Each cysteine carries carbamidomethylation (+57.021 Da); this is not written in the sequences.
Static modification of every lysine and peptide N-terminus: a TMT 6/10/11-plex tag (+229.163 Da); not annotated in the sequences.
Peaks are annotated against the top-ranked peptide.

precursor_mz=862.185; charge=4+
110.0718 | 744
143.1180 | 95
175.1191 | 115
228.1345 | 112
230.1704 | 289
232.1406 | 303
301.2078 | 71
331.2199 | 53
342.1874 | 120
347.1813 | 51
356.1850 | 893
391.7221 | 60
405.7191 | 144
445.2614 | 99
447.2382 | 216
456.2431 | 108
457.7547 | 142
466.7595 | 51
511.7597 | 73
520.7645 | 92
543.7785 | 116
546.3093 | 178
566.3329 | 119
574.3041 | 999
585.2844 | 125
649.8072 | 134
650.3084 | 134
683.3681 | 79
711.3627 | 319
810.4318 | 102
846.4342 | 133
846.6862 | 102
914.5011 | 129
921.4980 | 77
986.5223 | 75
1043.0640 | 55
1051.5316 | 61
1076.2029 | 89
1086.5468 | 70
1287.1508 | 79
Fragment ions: y1 +R = 175.1191; y2 +G = 232.1406; y6 = 914.5011; y6²⁺ = 457.7547; y8 +GD = 1086.5468; y8²⁺ = 543.7785; b1 +A = 301.2078; b3 +SG = 445.2614; b4 +E = 574.3041; b5 +H = 711.3627; b5²⁺ = 356.1850; b6 +V = 810.4318; b6²⁺ = 405.7191; b7²⁺ +T = 456.2431; b8²⁺ +E = 520.7645; b9²⁺ +E = 585.2844; b10²⁺ +E = 649.8072; b5-H2O²⁺ = 347.1813; b7-H2O²⁺ = 447.2382; b8-H2O²⁺ = 511.7597; a4 = 546.3093; a5 = 683.3681; Imm-H = 110.0718; cleaved tag = 230.1704; b10²⁺+i = 650.3084
Match: ASGEHVTEEEIESLM[Oxidation]KDGDKNND[Dehydrated]GR
Certainty: 85%
Alternative assignments: n/a
PTMs: oxidation on M15 and dehydration on D23 | Molecular formula: C134[13C]12H236N37[15N]3O53S | Theoretical neutral mass: 3444.7036 Da | Bonds covered: 13 of 24 | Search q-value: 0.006 | Organism: Mus musculus | Measured neutral mass: 3444.711 Da | Stretches of unproven order: S2-G3, I11-D17, G18-D19, K20-D23

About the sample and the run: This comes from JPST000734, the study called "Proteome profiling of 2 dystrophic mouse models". Organism of origin: Mus musculus. Proteome profiling of tibialis anterior muscle from wild-type C57BL/6 mice and two dystrophin-deficient Duchenne muscular dystrophy models (mdx and mdx52) at three ages, with three mice per group. Each age was analysed as one TMT10 set containing all three genotypes, then fractionated by peptide isoelectric focusing. Sample details: strain: C57BL/6 background; material: tibialis anterior muscle; health: mixed: healthy and Duchenne muscular dystrophy models; time: 16 weeks of age; multiplexed genotypes: wild type, mdx, mdx52 (3 mice each); fraction: IEF fraction 37. Peptides were produced with trypsin as the protease. Fragment spectra were generated by HCD and measured on Q Exactive.